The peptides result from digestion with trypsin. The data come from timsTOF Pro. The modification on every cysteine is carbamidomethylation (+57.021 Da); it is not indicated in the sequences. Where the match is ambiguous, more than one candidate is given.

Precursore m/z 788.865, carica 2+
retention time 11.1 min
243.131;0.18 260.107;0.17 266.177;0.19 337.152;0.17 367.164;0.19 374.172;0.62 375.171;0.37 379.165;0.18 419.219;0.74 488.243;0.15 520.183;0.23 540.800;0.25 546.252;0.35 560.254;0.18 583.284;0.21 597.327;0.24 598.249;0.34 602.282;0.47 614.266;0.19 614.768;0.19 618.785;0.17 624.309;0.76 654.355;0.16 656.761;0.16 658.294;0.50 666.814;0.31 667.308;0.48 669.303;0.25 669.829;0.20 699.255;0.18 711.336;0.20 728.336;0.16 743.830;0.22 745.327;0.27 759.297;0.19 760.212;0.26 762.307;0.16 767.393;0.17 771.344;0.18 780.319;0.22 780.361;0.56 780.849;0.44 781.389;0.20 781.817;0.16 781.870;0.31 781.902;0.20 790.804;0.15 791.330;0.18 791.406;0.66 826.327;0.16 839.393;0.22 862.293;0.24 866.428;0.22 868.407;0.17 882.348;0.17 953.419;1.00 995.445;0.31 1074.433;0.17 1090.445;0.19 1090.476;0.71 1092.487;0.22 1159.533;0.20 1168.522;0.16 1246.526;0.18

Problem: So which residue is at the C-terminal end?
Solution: K, that is, lysine.

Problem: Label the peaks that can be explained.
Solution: 374.172 b3 | 419.219 y4 | 602.282 y10^2+ | 614.266 b10-H2O^2+ | 614.768 b10-NH3^2+ | 624.309 b5 | 658.294 y11-NH3^2+ | 666.814 y11^2+ | 780.361 p-NH3^2+ | 953.419 y8 | 995.445 b8 | 1090.476 y9

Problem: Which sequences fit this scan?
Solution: MIELHNQEYSQGK [99%]